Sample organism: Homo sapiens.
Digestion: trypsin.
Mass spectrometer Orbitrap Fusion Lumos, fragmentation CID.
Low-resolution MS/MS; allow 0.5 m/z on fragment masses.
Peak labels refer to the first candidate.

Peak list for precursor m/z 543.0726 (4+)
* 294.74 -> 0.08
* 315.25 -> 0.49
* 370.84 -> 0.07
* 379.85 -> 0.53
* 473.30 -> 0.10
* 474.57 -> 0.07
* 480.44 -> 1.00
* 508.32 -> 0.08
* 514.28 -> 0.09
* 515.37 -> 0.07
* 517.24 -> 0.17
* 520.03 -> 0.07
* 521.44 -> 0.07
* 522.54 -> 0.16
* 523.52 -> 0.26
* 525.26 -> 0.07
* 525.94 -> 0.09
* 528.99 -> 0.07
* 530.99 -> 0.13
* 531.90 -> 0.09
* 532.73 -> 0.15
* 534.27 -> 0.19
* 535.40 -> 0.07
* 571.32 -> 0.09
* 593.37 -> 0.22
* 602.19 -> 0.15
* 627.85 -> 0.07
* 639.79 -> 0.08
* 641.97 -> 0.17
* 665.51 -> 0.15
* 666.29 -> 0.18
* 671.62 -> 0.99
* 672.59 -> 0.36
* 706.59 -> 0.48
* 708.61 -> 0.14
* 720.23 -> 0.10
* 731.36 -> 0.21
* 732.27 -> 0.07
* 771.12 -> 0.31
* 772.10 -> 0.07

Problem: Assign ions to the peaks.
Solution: 315.25 [y3^2 +PK[TMT6plex]R]; 379.85 [y4^2 +E]; 671.62 [y7^2 +K[TMT6plex]PE]; 720.23 [y8^2 +P]; 480.44 [y8^3]; 523.52 [y9^3 +E]; 473.30 [b3 +[TMT6plex]-GSV]; 602.19 [b4 +E]; 731.36 [b5 +E]; 593.37 [b7^2 +PK[TMT6plex]]; 641.97 [b8^2 +P]; 706.59 [b9^2 +E]; 771.12 [b10^2 +E]; 514.28 [y2-H2O]; 732.27 [b5 iso1]

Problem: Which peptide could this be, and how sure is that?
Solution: [TMT6plex]-GSVEEPK[TMT6plex]PEEPK[TMT6plex]R
Probability correct: 99%

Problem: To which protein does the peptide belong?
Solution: A-kinase anchor protein 12 (AKAP12, Q02952), residues 659 to 671.

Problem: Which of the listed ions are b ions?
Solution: b3, b4, b5, b7, b8, b9 and b10.

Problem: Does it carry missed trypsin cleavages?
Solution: It contains 1, located after K12.

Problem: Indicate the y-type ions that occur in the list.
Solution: y3, y4, y7, y8 and y9.